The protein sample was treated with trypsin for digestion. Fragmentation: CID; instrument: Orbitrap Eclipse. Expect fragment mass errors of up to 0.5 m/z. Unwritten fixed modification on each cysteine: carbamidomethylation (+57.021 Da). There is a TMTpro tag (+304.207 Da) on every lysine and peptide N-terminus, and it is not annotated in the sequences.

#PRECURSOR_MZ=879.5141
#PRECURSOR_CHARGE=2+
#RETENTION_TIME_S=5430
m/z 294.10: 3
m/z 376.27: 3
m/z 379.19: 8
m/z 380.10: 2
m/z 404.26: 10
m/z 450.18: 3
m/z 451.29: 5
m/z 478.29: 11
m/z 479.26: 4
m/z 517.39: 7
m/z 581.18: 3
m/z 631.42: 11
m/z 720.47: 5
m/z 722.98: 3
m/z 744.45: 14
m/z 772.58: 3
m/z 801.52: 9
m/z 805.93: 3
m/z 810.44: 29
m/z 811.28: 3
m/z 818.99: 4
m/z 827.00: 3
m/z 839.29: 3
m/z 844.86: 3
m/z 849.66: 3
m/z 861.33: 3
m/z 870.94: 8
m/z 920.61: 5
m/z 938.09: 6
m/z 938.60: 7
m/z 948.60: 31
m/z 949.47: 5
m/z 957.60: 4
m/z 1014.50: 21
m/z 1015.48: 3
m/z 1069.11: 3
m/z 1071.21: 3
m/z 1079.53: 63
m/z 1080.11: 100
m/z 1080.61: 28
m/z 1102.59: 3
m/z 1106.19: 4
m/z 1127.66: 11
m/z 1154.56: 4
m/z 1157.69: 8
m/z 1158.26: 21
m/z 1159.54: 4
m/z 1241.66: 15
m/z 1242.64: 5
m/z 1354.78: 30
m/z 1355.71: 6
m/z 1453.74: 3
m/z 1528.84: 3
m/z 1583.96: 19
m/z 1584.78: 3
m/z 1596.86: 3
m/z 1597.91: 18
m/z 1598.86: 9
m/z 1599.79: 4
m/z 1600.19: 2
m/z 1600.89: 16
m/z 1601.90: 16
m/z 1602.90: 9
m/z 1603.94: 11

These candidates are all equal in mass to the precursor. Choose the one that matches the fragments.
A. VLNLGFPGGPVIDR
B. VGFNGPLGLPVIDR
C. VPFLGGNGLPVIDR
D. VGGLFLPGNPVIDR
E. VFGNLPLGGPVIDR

Answer: A, VLNLGFPGGPVIDR. The b and y ion matches total 16 for A, 5 for B, 6 for C, 7 for D and 6 for E.

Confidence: confident
Peak labels: 810.44 -> y8, 957.60 -> y9 +F, 1014.50 -> y10 +G, 1127.66 -> y11 +L, 1241.66 -> y12 +N, 1354.78 -> y13 +L, 404.26 -> b1 +V, 517.39 -> b2 +L, 631.42 -> b3 +N, 744.45 -> b4 +L, 801.52 -> b5 +G, 948.60 -> b6 +F, 1102.59 -> b8 +PG, 1159.54 -> b9 +G, 1583.96 -> b13, 376.27 -> a1, 920.61 -> a6, 811.28 -> y8 isotope, 949.47 -> b6 isotope, 1015.48 -> y10 isotope, 1242.64 -> y12 isotope, 1584.78 -> b13 isotope